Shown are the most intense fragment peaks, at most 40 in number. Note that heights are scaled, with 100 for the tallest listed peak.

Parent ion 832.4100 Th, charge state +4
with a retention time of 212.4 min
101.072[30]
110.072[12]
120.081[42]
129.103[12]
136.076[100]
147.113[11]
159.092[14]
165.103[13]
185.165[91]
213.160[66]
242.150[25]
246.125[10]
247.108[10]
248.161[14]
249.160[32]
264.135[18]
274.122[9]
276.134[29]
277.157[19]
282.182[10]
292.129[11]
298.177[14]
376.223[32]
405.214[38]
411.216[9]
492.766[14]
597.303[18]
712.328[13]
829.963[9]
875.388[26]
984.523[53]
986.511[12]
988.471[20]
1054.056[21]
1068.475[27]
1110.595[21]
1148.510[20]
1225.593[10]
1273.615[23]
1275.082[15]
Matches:
1. IVYLQYPSLIPHHQC[+57.0215]SQLC[+57.0215]LYDWYTK selected as M+1 (confidence 0.90)
Matched intensity: 73%; Cleavages seen: 12 of 25; Protein: Acylamino-acid-releasing enzyme (APEH, P13798); Measured neutral mass: 3325.611 Da (M+1 peak); Order taken from the database: I1-V2, L4-Y6, P7-I10, P11-L18
Labelled peaks:
101.072[30] immonium Q
110.072[12] immonium H
120.081[42] none
129.103[12] y1-H2O
136.076[100] immonium Y
147.113[11] y1
159.092[14] immonium W
165.103[13] none
185.165[91] a2
213.160[66] b2
242.150[25] internal-LQ
246.125[10] internal-LC[+57.0215]-CO
247.108[10] none
248.161[14] y2
249.160[32] internal-YL-CO
264.135[18] internal-QY-CO
274.122[9] internal-LC[+57.0215]
276.134[29] none
277.157[19] internal-YL
282.182[10] none
292.129[11] internal-QY
298.177[14] internal-PSL
376.223[32] b3
405.214[38] internal-YLQ
411.216[9] y3
492.766[14] none
597.303[18] y4
712.328[13] y5
829.963[9] none
875.388[26] y6
984.523[53] none
986.511[12] none
988.471[20] y7
1054.056[21] none
1068.475[27] y16++
1110.595[21] none
1148.510[20] y8
1225.593[10] none
1273.615[23] y20++
1275.082[15] none

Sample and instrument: Source species: Homo sapiens. Sample details: material: cells; extract: HLA class I bound peptides (immunoprecipitation); fraction: SCX fraction 3. Precursors were fragmented using HCD.